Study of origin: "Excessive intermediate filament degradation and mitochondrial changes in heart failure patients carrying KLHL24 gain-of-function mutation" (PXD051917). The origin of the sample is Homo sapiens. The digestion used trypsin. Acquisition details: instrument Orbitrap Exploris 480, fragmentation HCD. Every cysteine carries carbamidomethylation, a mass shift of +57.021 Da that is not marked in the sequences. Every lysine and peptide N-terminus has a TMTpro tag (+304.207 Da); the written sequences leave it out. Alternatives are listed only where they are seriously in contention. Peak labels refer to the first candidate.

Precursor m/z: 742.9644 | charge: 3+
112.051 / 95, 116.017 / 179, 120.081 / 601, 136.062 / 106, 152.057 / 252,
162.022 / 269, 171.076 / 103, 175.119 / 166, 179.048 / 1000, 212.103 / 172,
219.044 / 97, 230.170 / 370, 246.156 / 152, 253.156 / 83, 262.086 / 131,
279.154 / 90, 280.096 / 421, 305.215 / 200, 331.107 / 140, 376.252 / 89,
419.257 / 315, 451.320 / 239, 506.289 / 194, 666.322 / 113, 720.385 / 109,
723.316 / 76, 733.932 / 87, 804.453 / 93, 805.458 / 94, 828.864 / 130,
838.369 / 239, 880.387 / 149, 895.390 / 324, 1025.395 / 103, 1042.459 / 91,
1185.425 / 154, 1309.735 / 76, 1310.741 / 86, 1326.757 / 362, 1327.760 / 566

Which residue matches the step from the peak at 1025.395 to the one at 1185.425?
The spacing of 160.030 matches cysteine (C) with carbamidomethylation, whose residue mass is 160.031.

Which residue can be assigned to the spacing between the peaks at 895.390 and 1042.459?
The observed gap, 147.069, agrees with the residue mass of phenylalanine (F), 147.068.

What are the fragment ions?
179.048	y1
120.081	immonium F
280.096	y2
895.390	b6
419.257	b1
838.369	b5
305.215	tag ion
506.289	b2
212.103	internal PN
1185.425	y9
262.086	y2-H2O
828.864	b12++
666.322	b3
1025.395	y8
1042.459	b7
723.316	b10++

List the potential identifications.
* NSCGDGFCSRPNMCTC (prob. 0.99)